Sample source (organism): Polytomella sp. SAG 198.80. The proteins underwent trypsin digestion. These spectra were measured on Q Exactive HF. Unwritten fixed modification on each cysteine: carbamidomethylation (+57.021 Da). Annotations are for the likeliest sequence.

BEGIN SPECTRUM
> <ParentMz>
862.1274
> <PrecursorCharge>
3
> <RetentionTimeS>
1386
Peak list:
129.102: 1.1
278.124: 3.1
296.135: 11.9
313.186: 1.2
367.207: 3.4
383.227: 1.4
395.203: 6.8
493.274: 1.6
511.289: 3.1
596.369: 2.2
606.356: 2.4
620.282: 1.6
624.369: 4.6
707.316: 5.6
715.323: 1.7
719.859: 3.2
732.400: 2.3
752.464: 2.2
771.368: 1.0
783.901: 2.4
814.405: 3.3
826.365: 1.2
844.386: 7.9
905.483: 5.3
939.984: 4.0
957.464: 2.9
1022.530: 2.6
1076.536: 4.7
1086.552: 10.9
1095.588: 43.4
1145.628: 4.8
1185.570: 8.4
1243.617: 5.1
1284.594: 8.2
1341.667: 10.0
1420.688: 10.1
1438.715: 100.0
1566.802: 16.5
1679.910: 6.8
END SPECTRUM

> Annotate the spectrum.
- 1438.715: y14
- 1095.588: y21^2
- 1566.802: y15
- 296.135: b3
- 1420.688: y14-18
- 1341.667: y13
- 1185.570: y11
- 844.386: y8
- 395.203: b4
- 1679.910: y16
- 707.316: y7
- 905.483: b9
- 624.369: int PTIAQL
- 939.984: y18^2
- 367.207: a4
- 719.859: y14^2
- 278.124: b3-18
- 511.289: int PTIAQ
- 957.464: y9
- 783.901: y15^2
- 620.282: y6
- 383.227: int PTIA
- 826.365: y8-18
- 313.186: int IAQ
- 129.102: y1-18

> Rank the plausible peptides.
1. ASHVPTIAQLKPGVVELHSGAESEK (confidence 0.99)

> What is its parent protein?
Mitochondrial ATP synthase subunit delta (PPAR00522_LOCUS737, E6PBK6, Polytomella parva), residues 102 to 126.

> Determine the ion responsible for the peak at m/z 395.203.
m/z 395.203 represents b4, namely the first 4 residues (ASHV), charge 1+.